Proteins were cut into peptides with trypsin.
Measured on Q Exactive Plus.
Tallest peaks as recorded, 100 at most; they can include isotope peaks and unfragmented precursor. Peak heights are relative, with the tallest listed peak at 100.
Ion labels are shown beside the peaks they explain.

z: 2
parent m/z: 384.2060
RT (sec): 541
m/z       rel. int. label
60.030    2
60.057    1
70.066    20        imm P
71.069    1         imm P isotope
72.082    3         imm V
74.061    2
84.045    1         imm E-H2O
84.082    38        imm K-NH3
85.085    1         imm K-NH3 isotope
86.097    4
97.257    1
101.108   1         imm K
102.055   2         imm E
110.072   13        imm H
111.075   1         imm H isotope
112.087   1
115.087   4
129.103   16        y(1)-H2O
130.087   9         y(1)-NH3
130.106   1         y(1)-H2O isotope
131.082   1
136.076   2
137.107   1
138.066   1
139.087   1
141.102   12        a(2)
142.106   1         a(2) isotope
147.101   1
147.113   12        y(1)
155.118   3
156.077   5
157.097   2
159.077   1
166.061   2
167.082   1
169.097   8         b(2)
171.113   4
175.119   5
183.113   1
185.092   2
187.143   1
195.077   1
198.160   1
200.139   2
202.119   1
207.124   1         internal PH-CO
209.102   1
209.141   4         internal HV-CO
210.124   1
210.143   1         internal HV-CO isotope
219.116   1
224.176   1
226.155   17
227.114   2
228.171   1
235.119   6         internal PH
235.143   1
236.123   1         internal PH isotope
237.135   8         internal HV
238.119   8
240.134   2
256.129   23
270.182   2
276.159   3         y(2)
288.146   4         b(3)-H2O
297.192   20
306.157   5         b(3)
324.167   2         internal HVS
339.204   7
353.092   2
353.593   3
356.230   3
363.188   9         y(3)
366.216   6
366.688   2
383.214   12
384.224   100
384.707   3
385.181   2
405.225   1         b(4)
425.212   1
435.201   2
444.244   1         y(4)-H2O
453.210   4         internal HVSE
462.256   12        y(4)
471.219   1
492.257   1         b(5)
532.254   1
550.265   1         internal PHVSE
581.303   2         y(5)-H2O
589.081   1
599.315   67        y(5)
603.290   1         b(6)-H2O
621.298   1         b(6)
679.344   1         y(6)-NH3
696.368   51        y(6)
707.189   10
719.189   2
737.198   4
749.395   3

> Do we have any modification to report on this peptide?
None.

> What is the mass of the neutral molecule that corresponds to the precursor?
766.397 Da; that is (m/z − 1.00728) times 2.

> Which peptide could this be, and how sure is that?
APHVSEK
Probability: 99%

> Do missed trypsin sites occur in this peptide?
Count: 0.